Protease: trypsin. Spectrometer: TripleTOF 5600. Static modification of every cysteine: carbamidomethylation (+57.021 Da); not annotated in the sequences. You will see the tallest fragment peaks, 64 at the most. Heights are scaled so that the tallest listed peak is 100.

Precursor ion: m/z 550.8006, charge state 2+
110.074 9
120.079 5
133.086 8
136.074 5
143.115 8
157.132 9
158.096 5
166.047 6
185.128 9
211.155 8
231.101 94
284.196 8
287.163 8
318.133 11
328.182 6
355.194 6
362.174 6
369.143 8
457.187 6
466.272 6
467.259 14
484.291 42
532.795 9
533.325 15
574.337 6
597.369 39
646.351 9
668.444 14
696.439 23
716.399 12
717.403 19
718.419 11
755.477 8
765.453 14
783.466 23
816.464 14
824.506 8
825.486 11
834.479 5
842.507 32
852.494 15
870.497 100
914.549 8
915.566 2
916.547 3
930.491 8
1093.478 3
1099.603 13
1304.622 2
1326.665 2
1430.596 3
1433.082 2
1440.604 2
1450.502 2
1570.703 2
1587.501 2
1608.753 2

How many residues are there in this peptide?
It contains 10 residues.

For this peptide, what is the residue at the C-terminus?
Aspartate [D].

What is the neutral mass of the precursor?
First m/z − 1.00728, then × 2: 1099.587 Da.

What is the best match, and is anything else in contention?
RVIDLVSSPD, probability 99%

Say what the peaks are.
y(2)+ (231.101), y(3)+ (318.133), b(4)-H2O+ (466.272), b(4)-NH3+ (467.259), b(4)+ (484.291), b(5)+ (597.369), a(6)+ (668.444), b(6)+ (696.439), a(7)+ (755.477), b(7)-H2O+ (765.453), b(7)+ (783.466), a(8)+ (842.507), b(8)-H2O+ (852.494), b(8)+ (870.497)

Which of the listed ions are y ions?
y2 and y3.